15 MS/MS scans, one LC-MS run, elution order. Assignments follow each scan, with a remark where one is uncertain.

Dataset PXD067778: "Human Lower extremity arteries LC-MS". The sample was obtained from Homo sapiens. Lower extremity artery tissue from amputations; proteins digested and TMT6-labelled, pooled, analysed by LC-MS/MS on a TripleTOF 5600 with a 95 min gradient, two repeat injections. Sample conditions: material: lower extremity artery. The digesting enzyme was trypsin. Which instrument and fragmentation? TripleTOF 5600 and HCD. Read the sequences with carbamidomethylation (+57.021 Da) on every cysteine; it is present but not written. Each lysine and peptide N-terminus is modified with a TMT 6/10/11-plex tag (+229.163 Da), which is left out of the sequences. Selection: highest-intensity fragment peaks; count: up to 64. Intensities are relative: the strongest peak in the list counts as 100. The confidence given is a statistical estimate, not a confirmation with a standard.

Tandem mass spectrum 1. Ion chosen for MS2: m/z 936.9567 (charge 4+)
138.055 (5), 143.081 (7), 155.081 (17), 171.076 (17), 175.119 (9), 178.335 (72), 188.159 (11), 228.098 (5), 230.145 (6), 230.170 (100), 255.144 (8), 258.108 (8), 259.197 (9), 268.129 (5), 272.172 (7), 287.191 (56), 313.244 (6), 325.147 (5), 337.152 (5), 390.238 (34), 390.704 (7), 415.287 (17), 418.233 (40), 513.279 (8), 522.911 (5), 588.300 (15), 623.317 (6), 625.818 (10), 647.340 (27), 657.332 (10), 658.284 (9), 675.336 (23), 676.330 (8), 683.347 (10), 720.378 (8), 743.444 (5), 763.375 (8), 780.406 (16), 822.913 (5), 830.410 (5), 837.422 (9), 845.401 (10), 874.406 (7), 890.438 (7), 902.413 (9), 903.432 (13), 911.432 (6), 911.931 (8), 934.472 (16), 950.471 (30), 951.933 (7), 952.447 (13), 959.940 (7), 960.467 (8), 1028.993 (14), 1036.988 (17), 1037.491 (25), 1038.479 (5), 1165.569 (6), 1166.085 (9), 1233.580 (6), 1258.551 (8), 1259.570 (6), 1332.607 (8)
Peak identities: 175.12 (y1 +R), 272.17 (y2 +P), 513.28 (y5 +PSG), 683.35 (y7 +P(+15.99)G), 780.41 (y8 +P), 390.70 (y8^2), 837.42 (y9 +G), 950.47 (y10 +P(+15.99)), 625.82 (y13^2 +SGR), 903.43 (y19^2), 1036.99 (y22^2 +P(+15.99)GP), 287.19 (b1 +G), 418.23 (b2 +M), 588.30 (b4 +P(+15.99)G), 675.34 (b5 +S), 845.40 (b7 +P(+15.99)G), 902.41 (b8 +G), 1258.55 (b12), 255.14 (y2-17), 763.38 (y8-17), 657.33 (b5-18), 1038.48 (b10-18), 259.20 (a1), 390.24 (a2), 647.34 (a5), 143.08 (int. P(+15.99)G-28), 155.08 (int. GP), 171.08 (int. P(+15.99)G), 228.10 (int. P(+15.99)GG), 258.11 (int. P(+15.99)GS), 268.13 (int. P(+15.99)GP), 415.29 (int. GK), 230.17 (whole tag), 1037.49 (y22^2 M+1)
Peptide matches:
- GMP(+15.99)GSP(+15.99)GGPGSDGKP(+15.99)GPPGSQGESGRP(+15.99)GPP(+15.99)GPSGPR | 0.35
- GMP(+15.99)GSP(+15.99)GGPGSDGKPGPP(+15.99)GSQGESGRP(+15.99)GPP(+15.99)GPSGPR | 0.15
- GMP(+15.99)GSP(+15.99)GGP(+15.99)GSDGKPGPPGSQGESGRP(+15.99)GPP(+15.99)GPSGPR | 0.15
- another sequence or form | 0.35
The fragments leave the site open.

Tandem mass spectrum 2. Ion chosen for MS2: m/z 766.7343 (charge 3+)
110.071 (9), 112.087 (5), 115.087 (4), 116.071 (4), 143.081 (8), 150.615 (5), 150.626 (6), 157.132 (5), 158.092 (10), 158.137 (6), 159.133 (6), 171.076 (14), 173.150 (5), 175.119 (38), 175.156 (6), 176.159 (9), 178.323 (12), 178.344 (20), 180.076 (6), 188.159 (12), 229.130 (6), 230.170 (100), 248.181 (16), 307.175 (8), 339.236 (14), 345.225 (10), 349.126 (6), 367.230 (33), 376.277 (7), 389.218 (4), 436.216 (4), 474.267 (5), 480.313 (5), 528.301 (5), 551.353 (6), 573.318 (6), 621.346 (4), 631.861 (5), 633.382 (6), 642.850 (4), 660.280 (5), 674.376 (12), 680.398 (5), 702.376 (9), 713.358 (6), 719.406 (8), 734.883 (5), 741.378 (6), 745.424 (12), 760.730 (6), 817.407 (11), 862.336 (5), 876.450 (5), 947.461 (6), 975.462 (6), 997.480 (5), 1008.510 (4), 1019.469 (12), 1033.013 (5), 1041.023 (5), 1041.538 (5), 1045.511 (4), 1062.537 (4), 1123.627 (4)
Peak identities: 175.12 (y1 +R), 345.23 (y3 +VA), 474.27 (y4 +E), 1123.63 (y7 +KYE), 367.23 (b1 +H), 480.31 (b2 +I), 551.35 (b3 +A), 702.38 (b4 +E(+21.98)), 817.41 (b5 +D), 1019.47 (b7 +SD), 1062.54 (b14^2), 158.09 (y1-17), 229.13 (y2-17), 631.86 (y8-17^2), 339.24 (a1), 674.38 (a4), 760.73 (precursor-18^3), 110.07 (imm H), 112.09 (imm R-17), 230.17 (whole tag)
Peptide matches:
- HIAEDSDRKYEEVAR, carrying a sodium ion in place of a proton (+21.982 Da) at an undetermined site | 0.90

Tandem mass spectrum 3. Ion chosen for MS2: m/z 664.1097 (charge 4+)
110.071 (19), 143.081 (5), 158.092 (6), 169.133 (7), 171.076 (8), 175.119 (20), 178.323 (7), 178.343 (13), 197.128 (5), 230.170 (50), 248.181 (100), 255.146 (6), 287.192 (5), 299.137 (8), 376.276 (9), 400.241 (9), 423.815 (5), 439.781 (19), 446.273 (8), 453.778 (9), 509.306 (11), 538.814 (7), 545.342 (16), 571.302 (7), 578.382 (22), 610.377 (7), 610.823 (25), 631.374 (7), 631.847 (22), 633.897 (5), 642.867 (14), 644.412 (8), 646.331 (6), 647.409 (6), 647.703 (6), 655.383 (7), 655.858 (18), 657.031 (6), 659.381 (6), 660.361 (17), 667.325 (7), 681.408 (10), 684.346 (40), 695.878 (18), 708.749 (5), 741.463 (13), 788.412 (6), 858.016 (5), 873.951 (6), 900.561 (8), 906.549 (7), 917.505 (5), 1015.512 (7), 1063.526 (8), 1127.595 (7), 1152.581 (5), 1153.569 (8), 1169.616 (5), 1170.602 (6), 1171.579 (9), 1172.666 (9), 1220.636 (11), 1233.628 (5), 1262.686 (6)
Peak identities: no ion series assigned
Peptide matches: none found

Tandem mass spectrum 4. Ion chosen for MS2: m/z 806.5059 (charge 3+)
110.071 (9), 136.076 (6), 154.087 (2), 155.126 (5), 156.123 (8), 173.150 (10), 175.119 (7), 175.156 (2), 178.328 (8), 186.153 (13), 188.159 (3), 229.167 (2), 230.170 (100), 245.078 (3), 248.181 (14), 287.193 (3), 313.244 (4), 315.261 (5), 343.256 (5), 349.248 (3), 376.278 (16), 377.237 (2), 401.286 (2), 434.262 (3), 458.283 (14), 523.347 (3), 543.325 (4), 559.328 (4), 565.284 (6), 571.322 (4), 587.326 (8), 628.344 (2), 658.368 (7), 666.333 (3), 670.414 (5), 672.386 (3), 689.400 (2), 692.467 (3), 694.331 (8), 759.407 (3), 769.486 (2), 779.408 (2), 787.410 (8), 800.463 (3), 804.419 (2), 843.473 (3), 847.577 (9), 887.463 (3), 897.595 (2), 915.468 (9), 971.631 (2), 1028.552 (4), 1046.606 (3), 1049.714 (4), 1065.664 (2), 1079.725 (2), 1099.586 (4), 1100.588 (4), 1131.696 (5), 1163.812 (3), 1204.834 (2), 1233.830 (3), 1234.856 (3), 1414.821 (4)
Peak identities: 376.28 (y1 +K), 847.58 (y4 +GGK), 1204.83 (y5 +K), 343.26 (b1 +L), 458.28 (b2 +D), 587.33 (b3 +E), 658.37 (b4 +A), 787.41 (b5 +E), 915.47 (b6 +Q), 1028.55 (b7 +L), 1099.59 (b8 +A), 315.26 (a1), 559.33 (a3), 759.41 (a5), 230.17 (whole tag), 1100.59 (b8 M+1)
Peptide matches:
- LDEAEQLALKGGKK selected as M+1 | 0.50
- LDEAEQIALKGGKK selected as M+1 | 0.50
The I/L forms fit the peaks equally well.

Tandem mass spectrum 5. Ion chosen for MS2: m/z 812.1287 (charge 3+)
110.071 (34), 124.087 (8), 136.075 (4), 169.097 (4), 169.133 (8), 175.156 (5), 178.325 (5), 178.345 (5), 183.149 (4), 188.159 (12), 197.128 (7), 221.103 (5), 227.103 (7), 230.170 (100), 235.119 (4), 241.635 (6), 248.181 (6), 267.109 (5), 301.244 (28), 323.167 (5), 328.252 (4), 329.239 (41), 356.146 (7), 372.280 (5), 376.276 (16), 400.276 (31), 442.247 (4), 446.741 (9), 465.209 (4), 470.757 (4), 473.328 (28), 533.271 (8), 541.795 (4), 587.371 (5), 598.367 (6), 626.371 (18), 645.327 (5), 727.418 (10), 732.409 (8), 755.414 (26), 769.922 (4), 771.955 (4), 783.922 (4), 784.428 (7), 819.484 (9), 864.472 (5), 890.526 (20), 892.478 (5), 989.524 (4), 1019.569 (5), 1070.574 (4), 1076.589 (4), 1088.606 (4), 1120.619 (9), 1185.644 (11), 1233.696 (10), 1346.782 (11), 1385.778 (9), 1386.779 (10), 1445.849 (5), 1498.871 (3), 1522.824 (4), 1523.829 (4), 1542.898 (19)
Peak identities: 376.28 (y1 +K), 473.33 (y2 +P), 587.37 (y3 +N), 1019.57 (y7), 1120.62 (y8 +T), 1233.70 (y9 +L), 1346.78 (y10 +L), 1445.85 (y11 +V), 1542.90 (y12 +P), 771.96 (y12^2), 329.24 (b1 +V), 400.28 (b2 +A), 626.37 (b4 +PE), 755.41 (b5 +E), 892.48 (b6 +H), 446.74 (b6^2), 989.52 (b7 +P), 783.92 (b12^2), 1070.57 (b8-18), 301.24 (a1), 372.28 (a2), 727.42 (a5), 864.47 (a6), 169.10 (int. AP), 169.13 (int. PV-28), 197.13 (int. PV), 227.10 (int. PE), 235.12 (int. HP), 267.11 (int. EH), 356.15 (int. PEE), 110.07 (imm H), 230.17 (whole tag), 784.43 (b12^2 M+1)
Peptide matches:
- VAPEEHPVLLTEAPLNPK plus a sodium ion in place of a proton (+21.982 Da), site not determined | 0.90

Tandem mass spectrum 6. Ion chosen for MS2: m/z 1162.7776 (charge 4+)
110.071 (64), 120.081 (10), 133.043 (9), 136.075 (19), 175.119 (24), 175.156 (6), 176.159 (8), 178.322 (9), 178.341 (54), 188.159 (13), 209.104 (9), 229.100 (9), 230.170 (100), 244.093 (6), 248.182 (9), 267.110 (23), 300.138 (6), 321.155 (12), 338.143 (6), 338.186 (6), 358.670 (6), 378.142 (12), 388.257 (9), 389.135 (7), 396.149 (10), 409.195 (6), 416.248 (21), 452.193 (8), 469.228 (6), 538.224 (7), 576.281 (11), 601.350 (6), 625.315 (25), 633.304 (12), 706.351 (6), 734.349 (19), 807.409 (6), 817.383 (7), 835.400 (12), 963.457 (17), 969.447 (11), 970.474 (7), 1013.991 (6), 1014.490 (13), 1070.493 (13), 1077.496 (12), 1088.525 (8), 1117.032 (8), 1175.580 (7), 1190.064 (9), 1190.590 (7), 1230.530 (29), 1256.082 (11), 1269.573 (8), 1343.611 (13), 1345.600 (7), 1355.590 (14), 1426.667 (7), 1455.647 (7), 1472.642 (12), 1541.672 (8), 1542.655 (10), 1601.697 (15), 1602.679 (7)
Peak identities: 175.12 (y1 +R), 338.19 (y2 +Y), 469.23 (y3 +M), 625.32 (y5 +GV), 969.45 (y8 +TNE), 1070.49 (y9 +T), 1230.53 (y10 +C), 1343.61 (y11 +I), 1472.64 (y12 +E), 1601.70 (y13 +E), 416.25 (b1 +W), 576.28 (b2 +C), 633.30 (b3 +G), 734.35 (b4 +T), 835.40 (b5 +T), 963.46 (b6 +Q), 1077.50 (b7 +N), 1355.59 (b9 +YD), 1541.67 (b11 +AD), 1013.99 (b13^2 +QK), 1269.57 (b17^2), 321.16 (y2-17), 452.19 (y3-17), 1455.65 (y12-17), 817.38 (b5-18), 388.26 (a1), 706.35 (a4), 807.41 (a5), 209.10 (int. AH), 229.10 (int. PM), 244.09 (int. DQ), 267.11 (int. HE), 300.14 (int. PMA), 378.14 (int. HEE-18), 389.14 (int. CPM), 396.15 (int. HEE), 601.35 (int. DQK), 110.07 (imm H), 120.08 (imm F), 133.04 (imm C(cam)), 136.08 (imm Y), 230.17 (whole tag), 1014.49 (b13^2 M+1)
Peptide matches:
- WCGTTQNYDADQKFGFCPMAAHEEICTTNEGVMYR selected as M+2 | 0.98

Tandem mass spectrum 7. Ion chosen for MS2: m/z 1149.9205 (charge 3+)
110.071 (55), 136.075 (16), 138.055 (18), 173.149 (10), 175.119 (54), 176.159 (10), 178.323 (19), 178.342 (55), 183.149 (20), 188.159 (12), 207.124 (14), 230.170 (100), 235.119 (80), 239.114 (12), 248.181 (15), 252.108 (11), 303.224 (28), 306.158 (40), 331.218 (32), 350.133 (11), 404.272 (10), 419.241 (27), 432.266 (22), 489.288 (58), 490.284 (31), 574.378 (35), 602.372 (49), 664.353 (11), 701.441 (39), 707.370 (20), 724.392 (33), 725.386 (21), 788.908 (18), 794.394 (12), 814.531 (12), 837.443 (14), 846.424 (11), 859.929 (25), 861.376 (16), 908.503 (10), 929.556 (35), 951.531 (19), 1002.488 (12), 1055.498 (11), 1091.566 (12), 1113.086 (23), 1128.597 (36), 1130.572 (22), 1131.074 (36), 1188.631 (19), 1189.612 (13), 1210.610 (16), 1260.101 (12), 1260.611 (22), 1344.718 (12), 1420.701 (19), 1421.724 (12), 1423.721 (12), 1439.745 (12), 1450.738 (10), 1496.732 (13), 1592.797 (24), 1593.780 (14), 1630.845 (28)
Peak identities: no ion series assigned
Peptide matches: none found

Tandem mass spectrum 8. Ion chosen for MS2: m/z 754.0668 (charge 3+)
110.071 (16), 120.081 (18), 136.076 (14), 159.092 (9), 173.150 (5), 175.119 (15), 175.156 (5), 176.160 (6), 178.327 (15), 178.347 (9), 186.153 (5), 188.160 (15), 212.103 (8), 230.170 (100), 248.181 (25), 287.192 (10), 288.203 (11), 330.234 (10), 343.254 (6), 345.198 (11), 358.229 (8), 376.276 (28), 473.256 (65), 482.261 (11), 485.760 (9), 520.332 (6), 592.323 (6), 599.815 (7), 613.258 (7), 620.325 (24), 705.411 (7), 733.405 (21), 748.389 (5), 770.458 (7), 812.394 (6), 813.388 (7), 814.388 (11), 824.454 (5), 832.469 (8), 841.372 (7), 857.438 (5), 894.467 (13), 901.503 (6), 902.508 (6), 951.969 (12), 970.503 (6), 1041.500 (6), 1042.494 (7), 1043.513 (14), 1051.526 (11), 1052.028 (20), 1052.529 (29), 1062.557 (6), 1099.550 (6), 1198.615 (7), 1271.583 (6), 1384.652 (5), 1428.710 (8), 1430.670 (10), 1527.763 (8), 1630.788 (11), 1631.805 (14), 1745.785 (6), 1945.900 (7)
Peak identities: no ion series assigned
Peptide matches: no confident match

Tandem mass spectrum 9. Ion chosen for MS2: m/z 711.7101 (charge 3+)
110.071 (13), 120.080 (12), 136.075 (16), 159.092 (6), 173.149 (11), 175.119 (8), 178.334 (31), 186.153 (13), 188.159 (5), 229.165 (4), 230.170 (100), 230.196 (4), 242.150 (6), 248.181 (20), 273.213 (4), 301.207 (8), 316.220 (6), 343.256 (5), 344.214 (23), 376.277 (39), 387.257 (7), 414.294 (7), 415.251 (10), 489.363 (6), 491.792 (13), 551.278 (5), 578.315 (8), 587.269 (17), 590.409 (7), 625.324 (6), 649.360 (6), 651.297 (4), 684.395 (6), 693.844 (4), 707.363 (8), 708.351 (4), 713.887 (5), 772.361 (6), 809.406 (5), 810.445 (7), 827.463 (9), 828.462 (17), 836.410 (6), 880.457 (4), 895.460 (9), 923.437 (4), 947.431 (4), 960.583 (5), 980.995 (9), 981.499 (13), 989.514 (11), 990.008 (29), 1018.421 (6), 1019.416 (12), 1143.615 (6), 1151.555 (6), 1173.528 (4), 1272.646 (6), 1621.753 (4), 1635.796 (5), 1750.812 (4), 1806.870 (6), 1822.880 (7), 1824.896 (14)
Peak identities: 376.28 (y1 +K), 489.36 (y2 +L), 590.41 (y3 +T), 960.58 (y6 +QLE), 649.36 (y9^2 +SLD(+21.98)), 713.89 (y10^2 +E), 895.46 (y13^2 +AYE), 344.21 (b1 +N), 415.25 (b2 +A), 578.32 (b3 +Y), 707.36 (b4 +E), 836.41 (b5 +E), 923.44 (b6 +S), 1173.53 (b8 +LD(+21.98)), 316.22 (a1), 387.26 (a2), 136.08 (imm Y), 230.17 (whole tag)
Peptide matches:
- NAYEESLDQLETLK with a sodium ion in place of a proton (+21.982 Da); the site is not settled | 0.90

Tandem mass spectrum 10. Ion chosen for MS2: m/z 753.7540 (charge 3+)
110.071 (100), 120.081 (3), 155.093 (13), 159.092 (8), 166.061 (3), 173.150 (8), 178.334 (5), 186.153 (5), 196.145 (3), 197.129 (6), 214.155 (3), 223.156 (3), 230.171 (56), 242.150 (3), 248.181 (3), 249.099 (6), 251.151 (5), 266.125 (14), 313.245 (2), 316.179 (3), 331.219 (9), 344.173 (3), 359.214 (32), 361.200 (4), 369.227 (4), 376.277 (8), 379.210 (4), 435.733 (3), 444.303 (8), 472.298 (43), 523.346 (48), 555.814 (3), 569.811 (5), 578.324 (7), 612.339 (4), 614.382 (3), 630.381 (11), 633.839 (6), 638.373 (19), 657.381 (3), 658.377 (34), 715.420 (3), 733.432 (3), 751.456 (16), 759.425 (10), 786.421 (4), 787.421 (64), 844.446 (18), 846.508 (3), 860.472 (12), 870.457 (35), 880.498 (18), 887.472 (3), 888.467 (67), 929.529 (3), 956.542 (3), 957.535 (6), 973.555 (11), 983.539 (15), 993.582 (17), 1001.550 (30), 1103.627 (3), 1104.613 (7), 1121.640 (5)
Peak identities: 523.35 (y2 +KF), 638.37 (y3 +D), 751.46 (y4 +I), 880.50 (y5 +E), 993.58 (y6 +L), 1121.64 (y7 +Q), 359.21 (b1 +E), 472.30 (b2 +L), 658.38 (b3 +W), 787.42 (b4 +E), 888.47 (b5 +T), 1001.55 (b6 +L), 569.81 (b7^2 +H), 633.84 (b8^2 +Q), 1103.63 (y7-18), 1104.61 (y7-17), 870.46 (b5-18), 983.54 (b6-18), 331.22 (a1), 444.30 (a2), 630.38 (a3), 759.43 (a4), 860.47 (a5), 973.56 (a6), 214.16 (int. QL-28), 223.16 (int. LH-28), 242.15 (int. QL), 251.15 (int. LH), 266.13 (int. HQ), 379.21 (int. LHQ), 715.42 (int. EIDK), 110.07 (imm H), 120.08 (imm F), 159.09 (imm W), 230.17 (whole tag)
Peptide matches:
- ELWETLHQLEIDKF | 0.99

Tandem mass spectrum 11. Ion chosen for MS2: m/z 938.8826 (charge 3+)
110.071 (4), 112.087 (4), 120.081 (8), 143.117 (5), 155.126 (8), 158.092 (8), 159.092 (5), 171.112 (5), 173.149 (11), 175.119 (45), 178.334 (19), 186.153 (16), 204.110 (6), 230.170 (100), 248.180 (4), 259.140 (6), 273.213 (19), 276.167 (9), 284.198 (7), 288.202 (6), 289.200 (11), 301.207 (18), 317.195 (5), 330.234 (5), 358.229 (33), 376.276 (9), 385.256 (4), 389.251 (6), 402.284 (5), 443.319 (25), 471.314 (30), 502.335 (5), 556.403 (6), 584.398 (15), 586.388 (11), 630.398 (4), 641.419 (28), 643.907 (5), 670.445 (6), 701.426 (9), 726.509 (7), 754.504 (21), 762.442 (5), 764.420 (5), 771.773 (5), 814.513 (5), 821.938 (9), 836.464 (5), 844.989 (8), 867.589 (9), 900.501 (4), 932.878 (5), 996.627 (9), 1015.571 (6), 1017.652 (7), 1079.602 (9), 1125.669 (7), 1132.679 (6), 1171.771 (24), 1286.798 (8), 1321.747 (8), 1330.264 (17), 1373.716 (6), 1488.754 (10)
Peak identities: 175.12 (y1 +R), 276.17 (y2 +T), 389.25 (y3 +I), 502.34 (y4 +L), 630.40 (y5 +Q), 701.43 (y6 +A), 814.51 (y7 +L), 1171.77 (y8 +K), 586.39 (y8^2), 1286.80 (y9 +D), 643.91 (y9^2), 844.99 (y12^2 +MRD), 301.21 (b1 +A), 358.23 (b2 +G), 471.31 (b3 +L), 584.40 (b4 +L), 641.42 (b5 +G), 754.50 (b6 +L), 867.59 (b7 +L), 996.63 (b8 +E), 1125.67 (b9 +E), 764.42 (b12^2 +MRD), 821.94 (b13^2 +D), 158.09 (y1-17), 259.14 (y2-17), 836.46 (y12-17^2), 900.50 (y13-18^2), 273.21 (a1), 330.23 (a2), 443.32 (a3), 556.40 (a4), 726.51 (a6), 932.88 (precursor-17^3), 143.12 (int. GL-28), 171.11 (int. GL), 284.20 (int. GLL), 670.45 (int. KLAQ), 112.09 (imm R-17), 230.17 (whole tag)
Peptide matches:
- AGLLGLLEEMRDDKLAQLITR selected as M+1 | 0.99

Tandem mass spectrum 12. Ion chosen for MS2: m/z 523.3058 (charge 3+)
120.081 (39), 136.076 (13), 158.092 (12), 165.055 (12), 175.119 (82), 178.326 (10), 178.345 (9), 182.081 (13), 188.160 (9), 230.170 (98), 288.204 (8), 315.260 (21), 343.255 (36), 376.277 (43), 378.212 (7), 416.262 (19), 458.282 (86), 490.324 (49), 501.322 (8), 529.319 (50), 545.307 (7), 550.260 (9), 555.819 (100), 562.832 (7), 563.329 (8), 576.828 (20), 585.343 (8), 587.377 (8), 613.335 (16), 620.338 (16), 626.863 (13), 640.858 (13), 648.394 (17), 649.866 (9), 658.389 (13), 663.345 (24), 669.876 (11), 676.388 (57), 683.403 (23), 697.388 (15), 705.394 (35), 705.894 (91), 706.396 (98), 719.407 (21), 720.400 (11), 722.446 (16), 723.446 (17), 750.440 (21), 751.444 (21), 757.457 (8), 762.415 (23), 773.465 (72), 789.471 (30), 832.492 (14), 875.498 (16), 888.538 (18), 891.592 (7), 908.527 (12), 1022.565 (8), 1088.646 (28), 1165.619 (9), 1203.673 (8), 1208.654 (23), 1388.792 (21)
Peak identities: 175.12 (y1 +R), 288.20 (y2 +L), 416.26 (y3 +Q), 555.82 (y9^2), 613.34 (y10^2 +D), 343.26 (b1 +L), 458.28 (b2 +D), 529.32 (b3 +A), 676.39 (b4 +F), 789.47 (b5 +L), 888.54 (b6 +V), 158.09 (y1-17), 550.26 (y4-17), 663.35 (y5-17), 762.42 (y6-17), 875.50 (y7-17), 1022.57 (y8-17), 315.26 (a1), 501.32 (a3), 648.39 (a4), 120.08 (imm F), 230.17 (whole tag)
Peptide matches:
- LDAFLVLEQLR plus a sodium ion in place of a proton (+21.982 Da), site not determined | 0.90

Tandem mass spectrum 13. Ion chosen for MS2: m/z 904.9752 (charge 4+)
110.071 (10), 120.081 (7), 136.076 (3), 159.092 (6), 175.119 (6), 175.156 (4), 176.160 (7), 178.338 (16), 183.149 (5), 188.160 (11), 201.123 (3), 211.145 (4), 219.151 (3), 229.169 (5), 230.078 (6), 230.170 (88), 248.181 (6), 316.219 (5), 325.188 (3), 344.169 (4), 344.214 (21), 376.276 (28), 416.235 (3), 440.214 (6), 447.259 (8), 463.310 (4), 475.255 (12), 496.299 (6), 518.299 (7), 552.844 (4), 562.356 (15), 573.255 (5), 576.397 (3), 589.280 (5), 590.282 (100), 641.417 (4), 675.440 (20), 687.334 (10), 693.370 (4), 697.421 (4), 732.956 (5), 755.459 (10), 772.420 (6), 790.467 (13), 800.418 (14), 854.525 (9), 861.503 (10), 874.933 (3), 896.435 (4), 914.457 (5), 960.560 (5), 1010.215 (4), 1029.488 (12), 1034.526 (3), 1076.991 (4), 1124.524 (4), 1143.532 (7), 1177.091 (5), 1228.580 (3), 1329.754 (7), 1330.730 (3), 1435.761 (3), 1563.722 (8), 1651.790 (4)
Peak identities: 376.28 (y1 +K), 562.36 (y2 +W), 675.44 (y3 +L), 790.47 (y4 +D), 861.50 (y5 +A), 732.96 (y8^2 +KFV), 344.21 (b1 +N), 475.26 (b2 +M), 590.28 (b3 +D), 687.33 (b4 +P), 800.42 (b5 +L), 914.46 (b6 +N), 1029.49 (b7 +D), 1143.53 (b8 +N), 573.26 (b3-17), 316.22 (a1), 447.26 (a2), 772.42 (a5), 183.15 (int. PL-28), 201.12 (int. VT), 211.15 (int. PL), 230.08 (int. ND), 325.19 (int. PLN), 440.21 (int. DPLN), 120.08 (imm F), 159.09 (imm W), 230.17 (whole tag)
Peptide matches:
- NMDPLNDNVTSLLNASSDKFVADLWK, carrying a sodium ion in place of a proton (+21.982 Da) at an undetermined site | 0.90

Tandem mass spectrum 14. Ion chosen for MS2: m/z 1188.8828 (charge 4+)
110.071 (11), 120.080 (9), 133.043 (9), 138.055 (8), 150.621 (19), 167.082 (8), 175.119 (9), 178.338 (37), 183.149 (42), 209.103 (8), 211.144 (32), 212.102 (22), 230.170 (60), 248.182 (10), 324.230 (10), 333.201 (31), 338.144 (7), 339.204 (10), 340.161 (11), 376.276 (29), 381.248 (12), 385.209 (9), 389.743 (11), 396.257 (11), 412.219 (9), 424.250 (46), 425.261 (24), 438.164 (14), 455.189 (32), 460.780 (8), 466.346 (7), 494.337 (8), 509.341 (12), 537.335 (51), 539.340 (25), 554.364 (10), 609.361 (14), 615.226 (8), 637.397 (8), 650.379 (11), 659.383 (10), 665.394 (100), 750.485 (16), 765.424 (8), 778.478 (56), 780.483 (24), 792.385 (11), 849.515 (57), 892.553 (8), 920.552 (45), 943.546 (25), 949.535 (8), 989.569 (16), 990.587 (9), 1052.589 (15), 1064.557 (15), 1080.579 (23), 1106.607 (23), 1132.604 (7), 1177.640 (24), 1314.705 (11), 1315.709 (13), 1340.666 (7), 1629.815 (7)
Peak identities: 376.28 (y1 +K), 539.34 (y2 +Y), 780.48 (y4 +LQ), 943.55 (y5 +Y), 1106.61 (y6 +Y), 1314.71 (y8 +HA), 1629.82 (y10 +WE), 424.25 (b2 +GH), 537.34 (b3 +L), 665.39 (b4 +Q), 333.20 (b4^2), 778.48 (b5 +I), 389.74 (b5^2), 849.52 (b6 +A), 425.26 (b6^2), 920.55 (b7 +A), 460.78 (b7^2), 1080.58 (b8 +C), 1177.64 (b9 +P), 396.26 (a2), 509.34 (a3), 637.40 (a4), 750.49 (a5), 892.55 (a7), 1052.59 (a8), 183.15 (int. PL-28), 209.10 (int. HA), 211.14 (int. PL), 212.10 (int. PN), 324.23 (int. LIP), 338.14 (int. EHA), 339.20 (int. PLQ), 340.16 (int. PNQ), 381.25 (int. GLIP), 385.21 (int. GIDV), 455.19 (int. PNQD), 494.34 (int. PLLGI), 609.36 (int. PLLGID), 110.07 (imm H), 133.04 (imm C(cam)), 230.17 (whole tag), 1315.71 (y8 M+1)
Peptide matches:
- GHLQIAACPNQDPLQGTTGLIPLLGIDVWEHAYYLQYK selected as M+1 | 0.75
- GHLQIAACPN(+0.98)QDPLQGTTGLIPLLGIDVWEHAYYLQYK | 0.05
- another sequence or form | 0.20
Either deamidation, or the instrument picked a heavier isotope.

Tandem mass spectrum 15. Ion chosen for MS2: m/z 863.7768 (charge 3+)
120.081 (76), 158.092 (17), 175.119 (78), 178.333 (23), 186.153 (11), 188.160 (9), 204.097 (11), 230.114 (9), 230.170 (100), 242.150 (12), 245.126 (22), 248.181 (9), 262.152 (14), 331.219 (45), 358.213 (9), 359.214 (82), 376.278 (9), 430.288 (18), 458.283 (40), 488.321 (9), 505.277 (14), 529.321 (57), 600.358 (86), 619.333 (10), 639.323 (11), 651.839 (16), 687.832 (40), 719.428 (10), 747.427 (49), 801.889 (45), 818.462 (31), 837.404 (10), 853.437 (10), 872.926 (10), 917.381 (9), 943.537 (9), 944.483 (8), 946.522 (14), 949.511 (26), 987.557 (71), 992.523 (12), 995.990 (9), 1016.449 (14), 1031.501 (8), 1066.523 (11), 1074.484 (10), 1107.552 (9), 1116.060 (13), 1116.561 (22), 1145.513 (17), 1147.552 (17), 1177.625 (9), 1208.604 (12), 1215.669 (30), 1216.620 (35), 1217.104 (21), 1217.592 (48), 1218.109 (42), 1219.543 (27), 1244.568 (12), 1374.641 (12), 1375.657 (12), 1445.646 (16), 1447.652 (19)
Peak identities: 175.12 (y1 +R), 262.15 (y2 +S), 488.32 (y4 +LL), 987.56 (y9), 1215.67 (y11 +LD), 1066.52 (y20^2), 1116.06 (y21^2 +V), 359.21 (b1 +E), 458.28 (b2 +V), 529.32 (b3 +A), 600.36 (b4 +A), 747.43 (b5 +F), 818.46 (b6 +A), 946.52 (b7 +Q), 1374.64 (b11), 158.09 (y1-17), 245.13 (y2-17), 358.21 (y3-17), 1107.55 (y21-17^2), 331.22 (a1), 430.29 (a2), 719.43 (a5), 230.11 (int. TQ), 242.15 (int. QL), 120.08 (imm F), 230.17 (whole tag), 1116.56 (y21^2 M+1)
Peptide matches:
- EVAAFAQFGSDLDAATQQLLSR with a sodium ion in place of a proton (+21.982 Da) (unlocalised) | 0.90